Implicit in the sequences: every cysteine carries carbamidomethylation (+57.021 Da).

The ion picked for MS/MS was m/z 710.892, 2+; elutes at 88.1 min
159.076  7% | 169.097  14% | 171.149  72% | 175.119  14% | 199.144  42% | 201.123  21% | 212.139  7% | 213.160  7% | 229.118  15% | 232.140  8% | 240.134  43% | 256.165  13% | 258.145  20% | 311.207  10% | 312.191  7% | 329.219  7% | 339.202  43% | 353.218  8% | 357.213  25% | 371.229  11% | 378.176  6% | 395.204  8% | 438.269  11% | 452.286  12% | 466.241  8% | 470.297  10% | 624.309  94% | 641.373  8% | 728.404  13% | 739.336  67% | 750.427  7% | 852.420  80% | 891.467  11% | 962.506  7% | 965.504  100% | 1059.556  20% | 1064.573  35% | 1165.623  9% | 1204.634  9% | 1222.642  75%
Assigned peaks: 159.076 is internal-GT; 171.149 is a2; 175.119 is y1; 199.144 is b2; 201.123 is internal-TV; 213.160 is internal-VL; 229.118 is internal-LD; 232.140 is y2; 240.134 is internal-VGT-H2O; 256.165 is b3; 258.145 is internal-VGT; 329.219 is a4; 339.202 is b4-H2O; 357.213 is b4; 371.229 is internal-GTVL; 378.176 is y3-NH3; 395.204 is y3; 438.269 is b5-H2O; 466.241 is y4; 624.309 is y6; 739.336 is y7; 852.420 is y8; 965.504 is y9; 1064.573 is y10; 1165.623 is y11; 1204.634 is y12-H2O; 1222.642 is y12
Rank 1: VVGTVLLDGTAYGR (high, 99%)
Mods: none; Theoretical neutral mass: 1419.7722 Da; Intensity explained: 86%; Protein match: Arginine--tRNA ligase (argS, Q5LQI6); Species: Ruegeria pomeroyi; Neutral mass: 1419.769 Da; Order not shown by the fragments: G9-T10

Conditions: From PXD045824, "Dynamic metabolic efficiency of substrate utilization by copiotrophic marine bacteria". Organisms in this study: Alteromonas macleodii and Ruegeria pomeroyi DSS-3. Sample details: strain: DSS-3; material: cells; medium: glucose + acetate. Peptides were produced with trypsin as the protease. Which instrument? Orbitrap Fusion.